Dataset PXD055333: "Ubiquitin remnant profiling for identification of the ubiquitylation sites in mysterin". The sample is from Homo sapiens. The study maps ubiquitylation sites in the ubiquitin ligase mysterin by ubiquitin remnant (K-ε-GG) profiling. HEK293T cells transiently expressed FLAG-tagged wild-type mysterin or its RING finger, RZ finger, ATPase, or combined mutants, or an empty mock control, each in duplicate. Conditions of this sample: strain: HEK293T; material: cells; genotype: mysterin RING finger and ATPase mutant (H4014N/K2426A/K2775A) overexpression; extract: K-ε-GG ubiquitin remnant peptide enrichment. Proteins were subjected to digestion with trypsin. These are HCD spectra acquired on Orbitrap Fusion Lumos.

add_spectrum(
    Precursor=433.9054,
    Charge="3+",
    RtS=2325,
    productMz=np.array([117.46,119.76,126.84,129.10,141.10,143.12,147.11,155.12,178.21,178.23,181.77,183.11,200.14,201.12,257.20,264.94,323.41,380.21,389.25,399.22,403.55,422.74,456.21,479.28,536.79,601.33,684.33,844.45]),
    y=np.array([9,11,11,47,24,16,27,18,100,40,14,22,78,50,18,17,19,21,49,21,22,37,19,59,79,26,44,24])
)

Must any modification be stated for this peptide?
Yes, modified as follows: a diglycine remnant of ubiquitin on K9.

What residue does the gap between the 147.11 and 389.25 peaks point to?
Observed difference: 242.14. Matching residue: lysine (K) with a diglycine remnant of ubiquitin. Residue mass: 242.14.

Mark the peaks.
147.11 [y1+ +K]; 389.25 [y2+ +K[GG]]; 601.33 [y4+ +PD]; 844.45 [y6+ +SR]; 422.74 [y6++]; 479.28 [y7++ +I]; 536.79 [y8++ +D]; 129.10 [y1-H2O+]; 200.14 [a2+]; 183.11 [internal IS-H2O]; 201.12 [internal IS]

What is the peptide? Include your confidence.
NLDISRPDK[GG]K (prob. 0.98)

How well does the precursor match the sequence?
A theoretical m/z of 433.9054 puts the error at +0.1 ppm.

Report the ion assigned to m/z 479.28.
Peak at m/z 479.28, assigned y7++: the last 7 residues (ISRPDKK), charge 2+.